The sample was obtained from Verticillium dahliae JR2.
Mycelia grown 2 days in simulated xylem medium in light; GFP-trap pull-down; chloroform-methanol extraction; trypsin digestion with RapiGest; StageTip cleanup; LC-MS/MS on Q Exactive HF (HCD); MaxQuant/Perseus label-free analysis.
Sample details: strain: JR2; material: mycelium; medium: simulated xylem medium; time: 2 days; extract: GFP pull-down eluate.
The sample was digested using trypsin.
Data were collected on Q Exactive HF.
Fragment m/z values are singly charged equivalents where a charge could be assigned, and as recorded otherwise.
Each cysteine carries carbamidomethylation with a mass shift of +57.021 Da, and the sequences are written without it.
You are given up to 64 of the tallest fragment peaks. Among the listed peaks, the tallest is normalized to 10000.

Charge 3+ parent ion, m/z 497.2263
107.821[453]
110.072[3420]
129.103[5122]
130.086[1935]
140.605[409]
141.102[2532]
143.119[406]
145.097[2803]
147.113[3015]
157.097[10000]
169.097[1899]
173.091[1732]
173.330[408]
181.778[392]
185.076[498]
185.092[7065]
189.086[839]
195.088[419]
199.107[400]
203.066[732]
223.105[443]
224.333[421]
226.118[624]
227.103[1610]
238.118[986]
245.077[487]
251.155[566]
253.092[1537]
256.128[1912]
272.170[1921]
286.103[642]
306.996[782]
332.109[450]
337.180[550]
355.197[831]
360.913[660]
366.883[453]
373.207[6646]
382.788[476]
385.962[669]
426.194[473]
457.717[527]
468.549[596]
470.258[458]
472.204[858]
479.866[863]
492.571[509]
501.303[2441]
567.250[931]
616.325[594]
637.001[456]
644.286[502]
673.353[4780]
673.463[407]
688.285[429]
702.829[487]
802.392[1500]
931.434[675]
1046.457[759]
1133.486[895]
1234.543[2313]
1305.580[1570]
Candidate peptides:
1. SPATSDEEGDKPEK | very strong
Modified residues: none; Calculated mass: 1488.6580 Da; Share of listed intensity explained: 79%; Neutral mass: 1488.657 Da
Fragment matches:
- 157.097: a2
- 185.092: b2
- 373.207: y3
- 129.103: y1-18
- 673.353: y6
- 147.113: y1
- 145.097: int(AT-28)
- 141.102: int(PA-28)
- 501.303: y4
- 1234.543: y11
- 130.086: y1-17
- 256.128: b3
- 169.097: int(PA)
- 173.091: int(AT)
- 227.103: int(PE)
- 1305.580: y12
- 802.392: y7
- 238.118: b3-18
- 567.250: y10^2
- 1133.486: y10
- 472.204: int(PATSD)
- 189.086: int(TS)
- 355.197: y3-18
- 1046.457: y9
- 203.066: int(SD)
- 931.434: y8
- 616.325: y5
- 251.155: y4^2
- 337.180: y6^2
- 644.286: y12-18^2
- 245.077: int(DE)
- 426.194: b5-18
- 332.109: int(SDE)
- 688.285: b7
- 199.107: int(PE-28)